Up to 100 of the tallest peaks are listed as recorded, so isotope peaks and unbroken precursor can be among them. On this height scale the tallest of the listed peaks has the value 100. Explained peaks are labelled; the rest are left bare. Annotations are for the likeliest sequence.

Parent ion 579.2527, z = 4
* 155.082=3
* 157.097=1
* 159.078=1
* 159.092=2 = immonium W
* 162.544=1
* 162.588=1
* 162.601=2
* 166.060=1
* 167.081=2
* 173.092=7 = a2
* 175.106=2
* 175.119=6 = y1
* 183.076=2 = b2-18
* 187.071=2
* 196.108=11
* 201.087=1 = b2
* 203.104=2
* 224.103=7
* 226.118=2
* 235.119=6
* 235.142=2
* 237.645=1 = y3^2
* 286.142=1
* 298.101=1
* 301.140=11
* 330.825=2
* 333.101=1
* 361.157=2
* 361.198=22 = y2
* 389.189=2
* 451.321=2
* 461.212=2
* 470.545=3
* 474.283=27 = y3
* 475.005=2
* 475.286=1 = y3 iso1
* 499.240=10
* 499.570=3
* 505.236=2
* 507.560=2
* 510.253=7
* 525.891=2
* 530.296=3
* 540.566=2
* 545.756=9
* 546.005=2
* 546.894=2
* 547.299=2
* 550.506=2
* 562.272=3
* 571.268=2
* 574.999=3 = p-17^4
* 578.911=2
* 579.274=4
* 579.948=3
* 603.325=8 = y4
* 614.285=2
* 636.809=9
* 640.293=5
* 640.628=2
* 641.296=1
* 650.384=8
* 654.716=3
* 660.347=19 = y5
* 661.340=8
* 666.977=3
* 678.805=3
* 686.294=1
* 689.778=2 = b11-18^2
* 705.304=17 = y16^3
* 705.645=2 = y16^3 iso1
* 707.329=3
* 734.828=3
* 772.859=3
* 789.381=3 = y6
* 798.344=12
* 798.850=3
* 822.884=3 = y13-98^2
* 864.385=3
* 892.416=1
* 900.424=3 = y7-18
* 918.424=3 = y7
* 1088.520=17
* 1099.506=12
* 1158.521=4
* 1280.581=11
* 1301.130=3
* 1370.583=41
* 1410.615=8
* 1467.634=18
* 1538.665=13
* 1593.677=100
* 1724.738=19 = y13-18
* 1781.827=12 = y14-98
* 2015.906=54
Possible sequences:
1. EAPHHS[+79.9663]KEREDEEGELWR: 0.99
Mods: phosphorylation on S6
Calculated monoisotopic mass: 2312.9812 Da
Cleavages seen: 8 of 17
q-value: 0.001
Protein match: Chromogranin-A (chga, A0A6P6RMC8)
Precursor neutral mass: 2312.982 Da
Residues the ladder does not order: E1-A2, P3-D11

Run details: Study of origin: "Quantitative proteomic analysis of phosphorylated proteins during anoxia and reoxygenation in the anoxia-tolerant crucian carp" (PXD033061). Species sampled: Carassius carassius. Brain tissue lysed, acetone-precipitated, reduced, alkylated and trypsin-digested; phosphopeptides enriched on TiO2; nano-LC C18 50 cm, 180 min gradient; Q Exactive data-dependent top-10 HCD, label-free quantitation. Experimental condition: material: brain; extract: phosphopeptides (TiO2 enrichment). Proteolysis was carried out with trypsin. Instrument for these spectra: Q Exactive.